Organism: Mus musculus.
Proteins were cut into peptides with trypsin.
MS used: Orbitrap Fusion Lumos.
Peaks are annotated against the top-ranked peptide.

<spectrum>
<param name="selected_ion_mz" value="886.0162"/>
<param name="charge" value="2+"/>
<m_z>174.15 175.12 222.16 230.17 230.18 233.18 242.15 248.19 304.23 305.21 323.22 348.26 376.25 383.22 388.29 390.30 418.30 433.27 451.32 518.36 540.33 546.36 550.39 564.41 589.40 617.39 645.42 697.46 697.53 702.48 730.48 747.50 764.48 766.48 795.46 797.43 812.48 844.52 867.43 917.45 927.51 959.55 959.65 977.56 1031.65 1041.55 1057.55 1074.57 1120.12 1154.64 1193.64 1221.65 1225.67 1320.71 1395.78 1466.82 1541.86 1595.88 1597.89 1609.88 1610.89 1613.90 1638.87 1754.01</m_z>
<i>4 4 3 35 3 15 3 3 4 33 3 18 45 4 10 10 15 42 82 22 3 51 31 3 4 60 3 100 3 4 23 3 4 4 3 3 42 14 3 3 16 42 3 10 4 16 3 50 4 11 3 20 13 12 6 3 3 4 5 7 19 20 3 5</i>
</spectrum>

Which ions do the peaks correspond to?
451.32 y1 +K(+304.21), 550.39 y2 +V, 697.46 y3 +F, 812.48 y4 +N(+0.98), 927.51 y5 +D, 1041.55 y6 +N, 1154.64 y7 +L, 1225.67 y8 +A, 1395.78 y10 +GI, 376.25 b1 +(+304.21)-A, 433.27 b2 +G, 546.36 b3 +I, 617.39 b4 +A, 730.48 b5 +L, 844.52 b6 +N, 959.55 b7 +D, 1074.57 b8 +N(+0.98), 1221.65 b9 +F, 1320.71 b10 +V, 795.46 y4-NH3, 1057.55 b8-NH3, 348.26 a1, 518.36 a3, 589.40 a4, 702.48 a5, 1193.64 a9, 242.15 int. GIA, 305.21 tag ion

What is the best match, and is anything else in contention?
1. (+304.21)-AGIALNDN(+0.98)FVK(+304.21) 99%

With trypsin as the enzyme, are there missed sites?
Missed cleavages: none.